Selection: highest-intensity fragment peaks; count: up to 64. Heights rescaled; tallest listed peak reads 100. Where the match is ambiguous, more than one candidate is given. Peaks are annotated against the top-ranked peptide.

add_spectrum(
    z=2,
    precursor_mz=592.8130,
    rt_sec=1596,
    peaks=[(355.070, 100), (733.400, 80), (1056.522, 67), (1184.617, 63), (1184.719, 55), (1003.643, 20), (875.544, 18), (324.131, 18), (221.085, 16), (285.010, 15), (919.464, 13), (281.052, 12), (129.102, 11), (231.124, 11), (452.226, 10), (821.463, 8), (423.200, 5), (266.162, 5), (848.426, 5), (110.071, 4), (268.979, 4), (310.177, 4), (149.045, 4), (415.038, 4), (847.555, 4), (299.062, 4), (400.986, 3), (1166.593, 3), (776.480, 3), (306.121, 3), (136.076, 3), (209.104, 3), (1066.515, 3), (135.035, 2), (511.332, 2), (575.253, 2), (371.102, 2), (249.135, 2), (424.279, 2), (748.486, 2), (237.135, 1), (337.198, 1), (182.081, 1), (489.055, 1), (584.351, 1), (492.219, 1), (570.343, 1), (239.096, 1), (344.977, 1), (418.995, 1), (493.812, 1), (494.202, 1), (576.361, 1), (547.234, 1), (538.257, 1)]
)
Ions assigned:
182.08: y1+ +Y
733.40: y6+
848.43: y7+ +D
919.46: y8+ +A
1056.52: y9+ +H
266.16: b2+ +KH
337.20: b3+ +A
452.23: b4+ +D
249.14: b2-NH3+
1184.62: precursor+
324.13: int HAD
110.07: imm. H
136.08: imm. Y
Likeliest peptide: KHADPRIQGY
Match confidence: near certain
Lower-ranked matches: n/a
Modified residues: none
Mass error: +1.4 ppm
Share of listed intensity explained: 44%
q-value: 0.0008
Source protein: Very long chain fatty acid elongase 1 (ELOVL1, Q9BW60)
Protein positions: 13-22

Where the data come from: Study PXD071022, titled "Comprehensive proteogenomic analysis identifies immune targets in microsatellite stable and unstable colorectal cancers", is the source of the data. The sample originates from Homo sapiens. The sample: material: primary tumor tissue (colon); clinical group: colorectal adenocarcinoma; extract: HLA class I peptides (W6/32 immunoprecipitation). Peptides analyzed as is, no protease digest. Analysis was carried out on Orbitrap Ascend.